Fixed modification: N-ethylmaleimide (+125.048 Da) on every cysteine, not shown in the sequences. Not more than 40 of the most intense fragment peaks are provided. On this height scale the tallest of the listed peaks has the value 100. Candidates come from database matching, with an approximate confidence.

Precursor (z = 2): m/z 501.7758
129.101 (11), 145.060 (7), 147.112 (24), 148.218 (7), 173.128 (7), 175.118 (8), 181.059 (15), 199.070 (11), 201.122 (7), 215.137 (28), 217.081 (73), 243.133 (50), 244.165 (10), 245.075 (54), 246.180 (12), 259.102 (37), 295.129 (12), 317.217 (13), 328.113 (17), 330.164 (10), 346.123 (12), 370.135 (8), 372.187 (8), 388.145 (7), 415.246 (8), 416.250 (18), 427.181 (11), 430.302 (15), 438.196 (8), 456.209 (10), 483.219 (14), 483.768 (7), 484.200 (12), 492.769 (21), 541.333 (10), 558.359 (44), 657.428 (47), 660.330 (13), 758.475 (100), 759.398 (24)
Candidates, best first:
- DETVQLAVK | firm
Error: -2.3 ppm
Intensity explained: 60%
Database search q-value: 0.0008
Order not shown by the fragments: D1-E2
Annotation: 147.11 y1+; 246.18 y2+; 317.22 y3+; 430.30 y4+; 558.36 y5+; 657.43 y6+; 758.48 y7+; 245.08 b2+; 346.12 b3+; 129.10 y1-H2O+; 541.33 y5-NH3+; 328.11 b3-H2O+; 427.18 b4-H2O+; 217.08 a2+; 492.77 precursor-H2O++; 173.13 int(TV-CO); 201.12 int(TV); 330.16 int(ETV)

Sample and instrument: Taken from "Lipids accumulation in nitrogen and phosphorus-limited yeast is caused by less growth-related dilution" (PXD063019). Species in the dataset: Yarrowia lipolytica and Rhodotorula toruloides. The digesting enzyme was trypsin. The technique used to fragment the peptides was HCD.